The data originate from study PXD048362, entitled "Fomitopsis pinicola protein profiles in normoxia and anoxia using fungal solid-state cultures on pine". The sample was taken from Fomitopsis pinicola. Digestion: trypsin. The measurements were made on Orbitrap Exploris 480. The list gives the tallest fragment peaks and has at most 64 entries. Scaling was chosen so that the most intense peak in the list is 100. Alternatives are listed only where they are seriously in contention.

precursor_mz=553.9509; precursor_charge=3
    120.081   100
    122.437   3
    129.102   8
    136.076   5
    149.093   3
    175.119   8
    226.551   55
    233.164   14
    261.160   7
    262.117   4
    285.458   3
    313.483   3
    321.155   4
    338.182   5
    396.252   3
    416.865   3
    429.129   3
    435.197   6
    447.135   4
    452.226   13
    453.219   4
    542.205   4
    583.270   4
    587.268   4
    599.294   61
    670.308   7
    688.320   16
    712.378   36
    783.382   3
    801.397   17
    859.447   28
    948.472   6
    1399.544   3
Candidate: IKDDDTLFLFNYR - very strong
Mods: none | Molecular formula: C77H114N18O23 | Precursor error: +0.3 ppm | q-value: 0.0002 | Measured neutral mass: 1658.831 Da | Order not shown by the fragments: I1-D5
Fragment matches: immonium F at 120.081, immonium Y at 136.076, y1 at 175.119, int. LF-CO at 233.164, int. LF at 261.160, int. FN at 262.117, y2-NH3 at 321.155, y2 at 338.182, y3-NH3 at 435.197, int. DDDT at 447.135, y3 at 452.226, b5 at 587.268, y4 at 599.294, b6-H2O at 670.308, b6 at 688.320, y5 at 712.378, b7-H2O at 783.382, b7 at 801.397, y6 at 859.447, b8 at 948.472